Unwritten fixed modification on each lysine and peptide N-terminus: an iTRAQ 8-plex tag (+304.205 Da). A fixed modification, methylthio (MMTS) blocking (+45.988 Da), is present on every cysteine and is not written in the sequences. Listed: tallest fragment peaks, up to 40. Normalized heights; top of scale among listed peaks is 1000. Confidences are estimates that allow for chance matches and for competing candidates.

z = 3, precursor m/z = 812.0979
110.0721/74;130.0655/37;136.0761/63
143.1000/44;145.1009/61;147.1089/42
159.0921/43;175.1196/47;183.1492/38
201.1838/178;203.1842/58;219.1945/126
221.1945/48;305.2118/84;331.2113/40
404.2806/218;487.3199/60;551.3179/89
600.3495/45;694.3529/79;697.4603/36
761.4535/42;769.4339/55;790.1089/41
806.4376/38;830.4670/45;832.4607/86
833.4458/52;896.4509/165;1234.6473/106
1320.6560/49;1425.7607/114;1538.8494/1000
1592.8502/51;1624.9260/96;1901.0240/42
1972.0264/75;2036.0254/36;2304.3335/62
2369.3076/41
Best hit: VMPICLPSKDYAEVGR selected as M+2
Chance of being right: 70%
Measured neutral mass: 2433.272 Da (M+2 peak)
Peak assignments: 175.1196 y1; 331.2113 y3; 694.3529 y6; 1425.7607 y10; 1538.8494 y11; 404.2806 b1; 136.0761 Imm-Y; 305.2118 whole tag

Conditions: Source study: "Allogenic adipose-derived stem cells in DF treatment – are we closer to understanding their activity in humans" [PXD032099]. Species sampled: Homo sapiens. Recorded for this sample: material: wound scraping; clinical group: neuropathic diabetic foot ulcer. The peptides come from proteins digested with trypsin. The instrument used was Q Exactive. These are deconvoluted peaks, so an ion of higher charge, the precursor included, can appear at its 1+ m/z.